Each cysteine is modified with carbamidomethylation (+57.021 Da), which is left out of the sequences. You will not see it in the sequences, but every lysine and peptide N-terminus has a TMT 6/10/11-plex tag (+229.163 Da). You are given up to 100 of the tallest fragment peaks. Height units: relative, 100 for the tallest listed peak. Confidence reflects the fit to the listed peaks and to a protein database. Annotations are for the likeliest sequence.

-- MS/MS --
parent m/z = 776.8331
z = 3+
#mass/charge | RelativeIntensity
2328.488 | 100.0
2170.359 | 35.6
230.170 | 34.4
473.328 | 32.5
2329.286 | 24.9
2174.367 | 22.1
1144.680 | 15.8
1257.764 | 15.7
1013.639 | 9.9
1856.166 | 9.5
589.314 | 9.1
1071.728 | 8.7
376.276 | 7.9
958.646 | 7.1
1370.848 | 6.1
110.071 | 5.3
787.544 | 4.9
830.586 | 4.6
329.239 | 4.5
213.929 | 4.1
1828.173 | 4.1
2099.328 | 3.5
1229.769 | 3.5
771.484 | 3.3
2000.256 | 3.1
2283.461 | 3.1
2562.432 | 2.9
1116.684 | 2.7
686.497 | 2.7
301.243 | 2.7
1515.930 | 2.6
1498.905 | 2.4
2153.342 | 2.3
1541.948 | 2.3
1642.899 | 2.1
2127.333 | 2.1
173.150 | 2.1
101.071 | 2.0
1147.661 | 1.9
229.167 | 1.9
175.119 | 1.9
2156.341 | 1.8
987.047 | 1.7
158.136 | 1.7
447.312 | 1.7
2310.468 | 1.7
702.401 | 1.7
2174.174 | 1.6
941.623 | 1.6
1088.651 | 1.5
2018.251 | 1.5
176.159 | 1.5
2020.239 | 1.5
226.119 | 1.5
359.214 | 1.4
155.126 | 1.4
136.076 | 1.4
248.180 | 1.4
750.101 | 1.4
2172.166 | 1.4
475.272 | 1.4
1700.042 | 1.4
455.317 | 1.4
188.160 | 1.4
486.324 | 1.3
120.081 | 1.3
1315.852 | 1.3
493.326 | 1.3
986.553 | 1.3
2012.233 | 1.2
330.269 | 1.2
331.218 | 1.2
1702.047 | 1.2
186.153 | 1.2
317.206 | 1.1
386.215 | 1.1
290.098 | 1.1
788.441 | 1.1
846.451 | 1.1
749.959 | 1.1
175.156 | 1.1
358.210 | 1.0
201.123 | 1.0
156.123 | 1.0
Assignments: 376.276 [y1], 473.328 [y2], 830.586 [y3], 958.646 [y4], 1071.728 [y5], 1315.852 [y7], 1541.948 [y9], 771.484 [y9²⁺], 2000.256 [y11], 329.239 [b1], 686.497 [b2], 787.544 [b3], 1013.639 [b5], 1144.680 [b6], 1257.764 [b7], 1370.848 [b8], 1498.905 [b9], 749.959 [b9²⁺], 1856.166 [b10], 455.317 [y2-H2O], 941.623 [y4-NH3], 301.243 [a1], 1116.684 [a6], 1229.769 [a7], 1828.173 [a10], 2328.488 [parent], 101.071 [imm(Q)], 230.170 [intact tag]
Peptide: VKTPEMIIQKPK
Estimated confidence: 0.99
PTMs: only the fixed ones | Calculated monoisotopic mass: 2327.4786 Da | Precursor error: -0.5 ppm | Explained intensity: 62% | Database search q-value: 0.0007 | Observed mass: 2327.477 Da | Residues the ladder does not order: P4-E5

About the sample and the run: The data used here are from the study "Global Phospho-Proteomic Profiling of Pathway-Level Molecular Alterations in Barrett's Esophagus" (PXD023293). The sample under study is from Homo sapiens. Recorded for this sample: material: esophageal biopsy; multiplexed: Barrett's esophagus, paired adjacent normal and non-Barrett's control biopsies. Proteolysis was carried out with trypsin. The instrument was Q Exactive HF-X. The peak lists were processed by MaxQuant, which moves fragments of known charge to their 1+ m/z.